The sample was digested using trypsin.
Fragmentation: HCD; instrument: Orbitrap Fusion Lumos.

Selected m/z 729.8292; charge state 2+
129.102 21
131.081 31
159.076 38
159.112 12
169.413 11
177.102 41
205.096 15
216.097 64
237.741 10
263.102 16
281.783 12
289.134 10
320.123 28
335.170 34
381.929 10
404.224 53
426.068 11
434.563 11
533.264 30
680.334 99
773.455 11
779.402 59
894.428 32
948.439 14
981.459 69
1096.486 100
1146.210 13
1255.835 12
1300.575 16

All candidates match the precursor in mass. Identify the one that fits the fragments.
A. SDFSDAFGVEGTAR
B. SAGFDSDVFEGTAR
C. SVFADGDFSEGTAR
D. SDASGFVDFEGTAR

B: SAGFDSDVFEGTAR.

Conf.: confident, 99%
Annotated peaks:
a(2)	131.081
b(2)	159.076
internal-GF-CO	177.102
internal-GF	205.096
b(3)	216.097
internal-FD	263.102
internal-GFD	320.123
y(4)	404.224
y(5)	533.264
y(6)	680.334
y(7)	779.402
y(8)	894.428
y(9)	981.459
y(10)	1096.486
y(12)	1300.575